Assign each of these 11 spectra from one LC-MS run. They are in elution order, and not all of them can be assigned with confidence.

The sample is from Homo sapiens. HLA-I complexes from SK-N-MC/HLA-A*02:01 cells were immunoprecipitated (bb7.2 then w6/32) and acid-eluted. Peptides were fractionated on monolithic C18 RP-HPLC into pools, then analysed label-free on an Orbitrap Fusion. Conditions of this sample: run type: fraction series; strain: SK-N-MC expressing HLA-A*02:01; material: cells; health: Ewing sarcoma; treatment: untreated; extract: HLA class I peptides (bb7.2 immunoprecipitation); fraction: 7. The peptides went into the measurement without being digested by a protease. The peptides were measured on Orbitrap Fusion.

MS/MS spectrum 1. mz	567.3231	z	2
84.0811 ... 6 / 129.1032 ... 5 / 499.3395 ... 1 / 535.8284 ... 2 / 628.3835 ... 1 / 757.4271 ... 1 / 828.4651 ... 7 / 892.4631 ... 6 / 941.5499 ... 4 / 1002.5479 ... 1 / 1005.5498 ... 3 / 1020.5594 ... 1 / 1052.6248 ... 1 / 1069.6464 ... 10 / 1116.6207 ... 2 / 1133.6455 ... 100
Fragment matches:
892.4631: y7
1005.5498: y8
1002.5479: b8
84.0811: immonium K-NH3
Proposed sequence: KLAEEM[Oxidation]RKL
ID confidence: 90%
Chemical formula: C48H88N14O15S
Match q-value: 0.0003

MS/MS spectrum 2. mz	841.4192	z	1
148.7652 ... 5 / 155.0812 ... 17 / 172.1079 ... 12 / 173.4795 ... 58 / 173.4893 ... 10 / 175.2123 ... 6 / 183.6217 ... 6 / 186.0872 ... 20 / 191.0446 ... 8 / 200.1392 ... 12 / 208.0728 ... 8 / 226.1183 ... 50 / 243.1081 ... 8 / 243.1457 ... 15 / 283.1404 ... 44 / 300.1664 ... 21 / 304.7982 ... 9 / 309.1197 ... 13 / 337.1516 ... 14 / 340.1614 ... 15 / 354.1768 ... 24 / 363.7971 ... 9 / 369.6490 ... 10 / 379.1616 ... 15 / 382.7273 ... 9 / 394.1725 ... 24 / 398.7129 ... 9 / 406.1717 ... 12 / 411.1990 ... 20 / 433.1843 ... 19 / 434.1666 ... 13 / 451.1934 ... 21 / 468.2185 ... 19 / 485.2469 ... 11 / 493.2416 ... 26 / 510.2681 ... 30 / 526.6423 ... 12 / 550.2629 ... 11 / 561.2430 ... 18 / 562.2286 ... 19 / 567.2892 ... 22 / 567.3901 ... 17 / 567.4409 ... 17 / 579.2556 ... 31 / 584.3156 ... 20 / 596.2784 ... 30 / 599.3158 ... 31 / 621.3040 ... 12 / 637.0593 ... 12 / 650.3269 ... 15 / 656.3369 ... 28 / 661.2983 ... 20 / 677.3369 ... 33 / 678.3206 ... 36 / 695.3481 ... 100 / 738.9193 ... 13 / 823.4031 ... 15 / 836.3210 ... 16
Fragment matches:
599.3158: y6
656.3369: y7
186.0872: b2
243.1081: b3
340.1614: b4
468.2185: b5
596.2784: b6
695.3481: b7
451.1934: b5-NH3
579.2556: b6-NH3
677.3369: b7-H2O
678.3206: b7-NH3
823.4031: precursor-H2O
283.1404: internal-QGP
354.1768: internal-PQQ
411.1990: internal-QGPQ
510.2681: internal-PQQVG
Proposed sequence: GQGPQQVGA
ID confidence: 80%
Other candidates: GPQQVGAGQ, probability 20%

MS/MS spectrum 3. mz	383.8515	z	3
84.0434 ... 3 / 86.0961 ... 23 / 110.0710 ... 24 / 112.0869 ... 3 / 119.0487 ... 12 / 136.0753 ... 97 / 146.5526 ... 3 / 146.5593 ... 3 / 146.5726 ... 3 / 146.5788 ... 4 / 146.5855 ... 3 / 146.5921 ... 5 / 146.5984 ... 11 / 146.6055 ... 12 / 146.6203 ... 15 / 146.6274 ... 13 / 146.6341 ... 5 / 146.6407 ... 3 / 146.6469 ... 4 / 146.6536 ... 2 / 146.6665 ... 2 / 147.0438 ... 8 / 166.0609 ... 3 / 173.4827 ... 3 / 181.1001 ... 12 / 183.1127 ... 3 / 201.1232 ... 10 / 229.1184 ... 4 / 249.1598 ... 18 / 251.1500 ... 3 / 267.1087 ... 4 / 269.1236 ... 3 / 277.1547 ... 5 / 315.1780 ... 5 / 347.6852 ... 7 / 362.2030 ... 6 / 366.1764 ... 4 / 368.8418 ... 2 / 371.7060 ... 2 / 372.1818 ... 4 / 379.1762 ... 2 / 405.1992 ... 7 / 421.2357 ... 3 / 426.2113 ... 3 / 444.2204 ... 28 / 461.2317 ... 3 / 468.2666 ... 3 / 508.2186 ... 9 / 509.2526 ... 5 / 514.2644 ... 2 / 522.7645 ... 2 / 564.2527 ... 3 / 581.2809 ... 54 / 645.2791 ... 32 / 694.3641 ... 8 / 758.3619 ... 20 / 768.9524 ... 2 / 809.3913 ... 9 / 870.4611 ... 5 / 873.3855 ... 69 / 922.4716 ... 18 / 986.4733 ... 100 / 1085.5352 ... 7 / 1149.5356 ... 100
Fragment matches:
379.1762: y3
508.2186: y4
645.2791: y5
758.3619: y6
873.3855: y7
986.4733: y8
277.1547: b2
315.1780: y3-CH4SO
444.2204: y4-CH4SO
581.2809: y5-CH4SO
694.3641: y6-CH4SO
809.3913: y7-CH4SO
922.4716: y8-CH4SO
249.1598: a2
1149.5356: precursor
201.1232: internal-LD-CO
229.1184: internal-LD
251.1500: internal-IH
267.1087: internal-HE
366.1764: internal-DIH
84.0434: immonium E-H2O
86.0961: immonium L/I
110.0710: immonium H
112.0869: immonium R-NH3
136.0753: immonium Y
Proposed sequence: YLDIHERM[Oxidation]G
ID confidence: 99%
Chemical formula: C49H76N14O16S
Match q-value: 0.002

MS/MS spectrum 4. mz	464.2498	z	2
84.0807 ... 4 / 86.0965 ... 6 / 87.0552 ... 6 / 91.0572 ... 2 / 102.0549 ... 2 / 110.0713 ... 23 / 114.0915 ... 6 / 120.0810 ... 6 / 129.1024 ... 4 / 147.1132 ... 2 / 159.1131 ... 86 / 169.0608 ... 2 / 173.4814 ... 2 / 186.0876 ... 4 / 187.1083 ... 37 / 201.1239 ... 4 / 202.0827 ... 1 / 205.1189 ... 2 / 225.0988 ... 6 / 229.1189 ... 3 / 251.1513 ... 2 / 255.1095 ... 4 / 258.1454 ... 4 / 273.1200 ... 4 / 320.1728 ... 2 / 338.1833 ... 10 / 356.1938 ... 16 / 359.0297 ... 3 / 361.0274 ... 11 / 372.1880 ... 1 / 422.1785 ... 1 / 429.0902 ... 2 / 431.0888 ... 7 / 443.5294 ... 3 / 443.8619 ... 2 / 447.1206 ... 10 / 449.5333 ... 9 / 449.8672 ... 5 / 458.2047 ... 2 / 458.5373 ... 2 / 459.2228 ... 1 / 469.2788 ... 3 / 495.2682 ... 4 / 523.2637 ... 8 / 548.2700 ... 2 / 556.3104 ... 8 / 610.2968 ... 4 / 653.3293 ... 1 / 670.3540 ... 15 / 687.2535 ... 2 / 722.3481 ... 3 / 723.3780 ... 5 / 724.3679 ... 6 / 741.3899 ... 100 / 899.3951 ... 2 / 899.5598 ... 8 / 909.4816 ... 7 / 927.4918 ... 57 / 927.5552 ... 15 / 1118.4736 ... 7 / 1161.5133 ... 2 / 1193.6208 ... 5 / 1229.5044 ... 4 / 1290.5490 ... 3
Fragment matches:
356.1938: y3
469.2788: y4
556.3104: y5
670.3540: y6
741.3899: y7
187.1083: b2
258.1454: b3
372.1880: b4
459.2228: b5
114.0915: y1-H2O
201.1239: y2-H2O
338.1833: y3-H2O
653.3293: y6-NH3
723.3780: y7-H2O
724.3679: y7-NH3
159.1131: a2
927.4918: precursor
186.0876: internal-AN
202.0827: internal-NS
225.0988: internal-HS
251.1513: internal-IH
255.1095: internal-ANS-H2O
273.1200: internal-ANS
86.0965: immonium L/I
87.0552: immonium N
110.0713: immonium H
Proposed sequence: SVANSIHSL
ID confidence: 99%
Chemical formula: C39H66N12O14
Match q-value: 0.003

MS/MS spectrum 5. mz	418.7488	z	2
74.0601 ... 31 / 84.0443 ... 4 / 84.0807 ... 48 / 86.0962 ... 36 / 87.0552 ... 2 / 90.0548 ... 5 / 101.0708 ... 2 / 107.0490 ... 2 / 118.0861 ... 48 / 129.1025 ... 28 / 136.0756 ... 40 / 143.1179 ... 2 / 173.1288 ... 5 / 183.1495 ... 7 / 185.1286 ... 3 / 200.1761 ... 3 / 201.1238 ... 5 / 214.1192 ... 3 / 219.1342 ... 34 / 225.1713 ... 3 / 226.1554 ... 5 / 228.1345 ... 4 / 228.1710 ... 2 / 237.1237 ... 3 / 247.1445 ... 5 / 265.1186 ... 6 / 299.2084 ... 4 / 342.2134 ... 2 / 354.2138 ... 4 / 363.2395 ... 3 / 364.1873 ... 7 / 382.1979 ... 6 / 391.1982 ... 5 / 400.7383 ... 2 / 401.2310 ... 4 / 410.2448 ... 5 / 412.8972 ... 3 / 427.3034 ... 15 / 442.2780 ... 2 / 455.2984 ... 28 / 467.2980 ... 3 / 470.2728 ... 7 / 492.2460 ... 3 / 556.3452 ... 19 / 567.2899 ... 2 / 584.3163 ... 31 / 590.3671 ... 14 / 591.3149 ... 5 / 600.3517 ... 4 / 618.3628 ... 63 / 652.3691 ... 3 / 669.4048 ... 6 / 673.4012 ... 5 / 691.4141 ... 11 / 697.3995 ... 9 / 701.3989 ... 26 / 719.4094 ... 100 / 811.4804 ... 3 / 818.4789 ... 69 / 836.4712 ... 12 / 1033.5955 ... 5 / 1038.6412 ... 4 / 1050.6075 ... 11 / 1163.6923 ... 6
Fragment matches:
118.0861: y1
219.1342: y2
382.1979: y3
228.1710: b2
342.2134: b4
455.2984: b5
618.3628: b6
719.4094: b7
201.1238: y2-H2O
364.1873: y3-H2O
591.3149: y6-H2O
600.3517: b6-H2O
701.3989: b7-H2O
200.1761: a2
427.3034: a5
590.3671: a6
691.4141: a7
214.1192: internal-VGG
228.1345: internal-GGI
237.1237: internal-YT-CO
265.1186: internal-YT
391.1982: internal-GGIY
74.0601: immonium T
84.0807: immonium K-NH3
86.0962: immonium L/I
136.0756: immonium Y
Proposed sequence: KVGGIYTV
ID confidence: 95%
Other candidates: VKLNYTV, probability 5%
Chemical formula: C39H65N9O11
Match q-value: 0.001

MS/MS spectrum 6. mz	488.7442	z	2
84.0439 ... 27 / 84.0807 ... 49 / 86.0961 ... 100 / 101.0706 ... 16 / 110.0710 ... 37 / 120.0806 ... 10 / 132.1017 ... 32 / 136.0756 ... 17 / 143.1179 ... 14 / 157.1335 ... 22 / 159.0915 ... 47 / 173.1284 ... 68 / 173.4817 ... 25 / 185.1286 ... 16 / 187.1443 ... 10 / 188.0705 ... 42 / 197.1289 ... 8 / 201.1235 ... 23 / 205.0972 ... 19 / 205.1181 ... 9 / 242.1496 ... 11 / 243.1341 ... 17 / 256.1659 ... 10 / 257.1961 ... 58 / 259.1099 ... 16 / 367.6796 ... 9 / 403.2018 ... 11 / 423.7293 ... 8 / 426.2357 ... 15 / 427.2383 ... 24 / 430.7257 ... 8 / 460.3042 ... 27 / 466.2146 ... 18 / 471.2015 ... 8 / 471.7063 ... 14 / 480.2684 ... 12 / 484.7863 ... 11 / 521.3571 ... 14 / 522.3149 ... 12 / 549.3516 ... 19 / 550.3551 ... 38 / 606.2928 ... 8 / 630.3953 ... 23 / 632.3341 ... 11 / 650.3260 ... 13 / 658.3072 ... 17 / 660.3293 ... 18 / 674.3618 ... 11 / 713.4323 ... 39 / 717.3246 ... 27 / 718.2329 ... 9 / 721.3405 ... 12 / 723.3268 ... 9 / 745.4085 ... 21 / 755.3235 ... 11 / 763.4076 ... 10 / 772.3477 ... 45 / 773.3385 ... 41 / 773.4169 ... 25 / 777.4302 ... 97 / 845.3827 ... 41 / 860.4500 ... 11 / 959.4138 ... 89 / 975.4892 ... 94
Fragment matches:
132.1017: y1
185.1286: b2
256.1659: b3
403.2018: b4
717.3246: b7
845.3827: b8
242.1496: y2-H2O
243.1341: y2-NH3
157.1335: a2
84.0439: immonium E-H2O
86.0961: immonium L/I
101.0706: immonium Q
Proposed sequence: ALAM[Oxidation]EGQQL
ID confidence: 99%
Chemical formula: C40H69N11O15S
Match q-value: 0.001

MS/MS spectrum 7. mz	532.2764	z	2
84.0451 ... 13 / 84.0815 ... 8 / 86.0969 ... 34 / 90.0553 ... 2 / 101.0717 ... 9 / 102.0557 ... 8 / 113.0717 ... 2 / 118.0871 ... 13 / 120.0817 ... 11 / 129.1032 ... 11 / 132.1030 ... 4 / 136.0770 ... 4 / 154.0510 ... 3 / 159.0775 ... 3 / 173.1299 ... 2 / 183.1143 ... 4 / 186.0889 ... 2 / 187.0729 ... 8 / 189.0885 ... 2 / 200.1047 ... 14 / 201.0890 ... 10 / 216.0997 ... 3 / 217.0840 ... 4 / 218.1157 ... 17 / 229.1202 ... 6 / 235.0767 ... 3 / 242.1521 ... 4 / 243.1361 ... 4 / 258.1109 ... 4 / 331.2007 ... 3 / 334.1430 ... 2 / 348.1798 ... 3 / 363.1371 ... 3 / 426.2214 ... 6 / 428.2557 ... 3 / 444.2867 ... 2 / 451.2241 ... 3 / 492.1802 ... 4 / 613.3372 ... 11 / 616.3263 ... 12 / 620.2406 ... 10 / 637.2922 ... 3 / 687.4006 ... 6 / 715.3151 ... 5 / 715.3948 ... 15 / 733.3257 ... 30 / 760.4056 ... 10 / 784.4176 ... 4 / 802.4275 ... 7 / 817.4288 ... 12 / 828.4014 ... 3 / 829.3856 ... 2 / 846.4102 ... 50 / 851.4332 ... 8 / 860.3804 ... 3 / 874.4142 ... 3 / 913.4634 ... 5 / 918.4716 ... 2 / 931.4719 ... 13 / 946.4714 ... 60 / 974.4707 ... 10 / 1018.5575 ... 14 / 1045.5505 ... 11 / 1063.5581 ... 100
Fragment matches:
118.0871: y1
451.2241: y4
428.2557: b4
613.3372: b6
760.4056: b7
817.4288: b8
946.4714: b9
229.1202: y2-H2O
918.4716: a9
1063.5581: precursor
334.1430: internal-FGE
84.0451: immonium E-H2O
84.0815: immonium K-NH3
86.0969: immonium L/I
101.0717: immonium Q
102.0557: immonium E
120.0817: immonium F
Proposed sequence: KLGEGQFGEV
ID confidence: 99%
Chemical formula: C47H74N12O16
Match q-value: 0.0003
Probable co-eluting peptide: SM[Oxidation]QEQLIQA [z=2] - y1 90.0553, y2 218.1157, b2 235.0767, y3 331.2007, b3 363.1371, y4 444.2867, b4 492.1802, b5 620.2406, b6 733.3257, b7 846.4102, b8 974.4707

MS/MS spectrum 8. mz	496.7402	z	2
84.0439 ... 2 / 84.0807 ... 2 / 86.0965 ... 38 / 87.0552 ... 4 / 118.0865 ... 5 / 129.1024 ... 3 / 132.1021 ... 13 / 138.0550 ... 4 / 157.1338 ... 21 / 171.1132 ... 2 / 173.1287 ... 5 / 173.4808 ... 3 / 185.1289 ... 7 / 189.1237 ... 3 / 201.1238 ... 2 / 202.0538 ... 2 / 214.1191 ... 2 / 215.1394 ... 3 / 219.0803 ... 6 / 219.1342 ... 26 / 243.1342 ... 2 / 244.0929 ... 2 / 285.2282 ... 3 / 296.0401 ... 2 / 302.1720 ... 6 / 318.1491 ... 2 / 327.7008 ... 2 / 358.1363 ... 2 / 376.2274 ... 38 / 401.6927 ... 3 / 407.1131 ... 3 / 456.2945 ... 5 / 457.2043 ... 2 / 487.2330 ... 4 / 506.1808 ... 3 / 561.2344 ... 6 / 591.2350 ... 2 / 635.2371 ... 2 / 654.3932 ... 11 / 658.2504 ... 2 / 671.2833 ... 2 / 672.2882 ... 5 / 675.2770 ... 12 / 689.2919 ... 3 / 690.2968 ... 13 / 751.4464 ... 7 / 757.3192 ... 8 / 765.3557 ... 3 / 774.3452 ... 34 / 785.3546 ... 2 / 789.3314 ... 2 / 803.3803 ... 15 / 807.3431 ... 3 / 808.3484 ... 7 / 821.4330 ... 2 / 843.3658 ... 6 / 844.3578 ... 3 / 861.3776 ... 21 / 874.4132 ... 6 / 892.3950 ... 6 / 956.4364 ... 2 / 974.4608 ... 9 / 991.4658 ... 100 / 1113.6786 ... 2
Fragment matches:
132.1021: y1
219.1342: y2
219.0803: b2
318.1491: b3
561.2344: b5
675.2770: b6
774.3452: b7
861.3776: b8
201.1238: y2-H2O
658.2504: b6-NH3
757.3192: b7-NH3
843.3658: b8-H2O
844.3578: b8-NH3
358.1363: internal-NEN
457.2043: internal-VNEN
84.0439: immonium E-H2O
86.0965: immonium L/I
87.0552: immonium N
Proposed sequence: AM[Oxidation]VNENVSL
ID confidence: 99%
Chemical formula: C40H69N11O16S
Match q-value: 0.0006

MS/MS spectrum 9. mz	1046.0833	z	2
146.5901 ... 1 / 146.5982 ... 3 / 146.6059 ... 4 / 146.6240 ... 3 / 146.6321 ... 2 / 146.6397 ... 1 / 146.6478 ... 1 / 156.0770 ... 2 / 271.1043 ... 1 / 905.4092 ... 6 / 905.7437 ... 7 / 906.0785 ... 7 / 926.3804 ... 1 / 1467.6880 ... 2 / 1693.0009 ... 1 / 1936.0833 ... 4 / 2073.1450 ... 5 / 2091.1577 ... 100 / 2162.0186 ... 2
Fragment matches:
156.0770: y1
271.1043: y2
1693.0009: b16
1936.0833: b18
2091.1577: precursor
Proposed sequence: ALLDRDALKQSLVVAVQDH
ID confidence: 60%

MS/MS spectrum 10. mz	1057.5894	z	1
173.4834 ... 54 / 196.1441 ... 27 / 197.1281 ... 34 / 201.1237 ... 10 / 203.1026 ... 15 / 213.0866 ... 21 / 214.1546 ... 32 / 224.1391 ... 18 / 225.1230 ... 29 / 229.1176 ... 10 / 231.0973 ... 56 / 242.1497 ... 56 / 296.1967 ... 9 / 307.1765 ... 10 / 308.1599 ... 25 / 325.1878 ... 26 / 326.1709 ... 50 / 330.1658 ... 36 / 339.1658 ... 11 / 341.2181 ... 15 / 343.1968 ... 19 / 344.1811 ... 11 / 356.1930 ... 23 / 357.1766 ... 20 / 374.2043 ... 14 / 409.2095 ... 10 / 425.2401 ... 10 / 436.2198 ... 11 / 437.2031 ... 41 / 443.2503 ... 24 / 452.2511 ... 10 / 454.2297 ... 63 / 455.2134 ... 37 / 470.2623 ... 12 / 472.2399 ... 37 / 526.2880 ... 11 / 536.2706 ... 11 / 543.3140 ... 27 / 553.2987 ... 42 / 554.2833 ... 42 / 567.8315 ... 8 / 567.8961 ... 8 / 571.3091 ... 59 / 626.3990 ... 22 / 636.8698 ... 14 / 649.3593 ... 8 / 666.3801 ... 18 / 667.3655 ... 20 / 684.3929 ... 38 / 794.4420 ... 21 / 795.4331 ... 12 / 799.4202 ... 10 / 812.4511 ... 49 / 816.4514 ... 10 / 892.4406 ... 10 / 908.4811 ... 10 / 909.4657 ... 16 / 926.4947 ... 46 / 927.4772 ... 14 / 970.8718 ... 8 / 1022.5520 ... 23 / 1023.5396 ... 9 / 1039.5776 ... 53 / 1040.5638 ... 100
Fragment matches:
374.2043: y3
816.4514: y7
242.1497: b2
343.1968: b3
472.2399: b4
571.3091: b5
684.3929: b6
812.4511: b7
926.4947: b8
356.1930: y3-H2O
470.2623: y4-NH3
799.4202: y7-NH3
454.2297: b4-H2O
455.2134: b4-NH3
553.2987: b5-H2O
554.2833: b5-NH3
666.3801: b6-H2O
667.3655: b6-NH3
794.4420: b7-H2O
908.4811: b8-H2O
909.4657: b8-NH3
214.1546: a2
543.3140: a5
1039.5776: precursor-H2O
1040.5638: precursor-NH3
201.1237: internal-EV-CO
203.1026: internal-TE-CO
213.0866: internal-TE-H2O
229.1176: internal-EV
231.0973: internal-TE
326.1709: internal-LTE-H2O
330.1658: internal-TEV
341.2181: internal-VLQ
344.1811: internal-LTE
443.2503: internal-LTEV
Proposed sequence: QLTEVLQNL
ID confidence: 99%
Chemical formula: C46H80N12O16
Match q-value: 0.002

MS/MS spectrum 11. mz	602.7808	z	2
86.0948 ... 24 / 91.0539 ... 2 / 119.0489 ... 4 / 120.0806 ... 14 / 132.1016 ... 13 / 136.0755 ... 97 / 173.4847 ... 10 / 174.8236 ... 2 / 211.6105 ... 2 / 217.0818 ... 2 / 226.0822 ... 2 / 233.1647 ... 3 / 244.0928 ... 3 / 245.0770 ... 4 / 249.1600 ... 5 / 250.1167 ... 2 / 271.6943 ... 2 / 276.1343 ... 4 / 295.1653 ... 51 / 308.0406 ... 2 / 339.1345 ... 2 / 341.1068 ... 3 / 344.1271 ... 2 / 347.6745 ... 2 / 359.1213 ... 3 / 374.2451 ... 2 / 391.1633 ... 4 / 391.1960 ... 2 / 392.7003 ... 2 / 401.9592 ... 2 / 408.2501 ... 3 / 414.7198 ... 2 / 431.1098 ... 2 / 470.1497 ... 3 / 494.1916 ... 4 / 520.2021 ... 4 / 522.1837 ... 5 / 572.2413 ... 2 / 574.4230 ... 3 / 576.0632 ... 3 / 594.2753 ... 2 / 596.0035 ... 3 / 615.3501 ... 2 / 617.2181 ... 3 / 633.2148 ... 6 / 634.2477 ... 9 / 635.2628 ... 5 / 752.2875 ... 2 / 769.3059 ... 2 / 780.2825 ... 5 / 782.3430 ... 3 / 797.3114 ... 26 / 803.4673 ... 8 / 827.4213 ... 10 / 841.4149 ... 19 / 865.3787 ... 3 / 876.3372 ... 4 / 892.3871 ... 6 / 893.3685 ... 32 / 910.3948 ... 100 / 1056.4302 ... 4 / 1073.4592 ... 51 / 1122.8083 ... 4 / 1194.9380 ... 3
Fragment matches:
132.1016: y1
295.1653: y2
408.2501: y3
276.1343: b2
391.1633: b3
520.2021: b4
634.2477: b5
797.3114: b6
910.3948: b7
1073.4592: b8
617.2181: b5-NH3
780.2825: b6-NH3
892.3871: b7-H2O
893.3685: b7-NH3
1056.4302: b8-NH3
217.0818: internal-DE-CO
244.0928: internal-QD
245.0770: internal-DE
341.1068: internal-DEN-H2O
359.1213: internal-DEN
391.1960: internal-NYL
522.1837: internal-DENY
86.0948: immonium L/I
120.0806: immonium F
136.0755: immonium Y
Proposed sequence: FQDENYLYL
ID confidence: 99%
Chemical formula: C57H77N11O18
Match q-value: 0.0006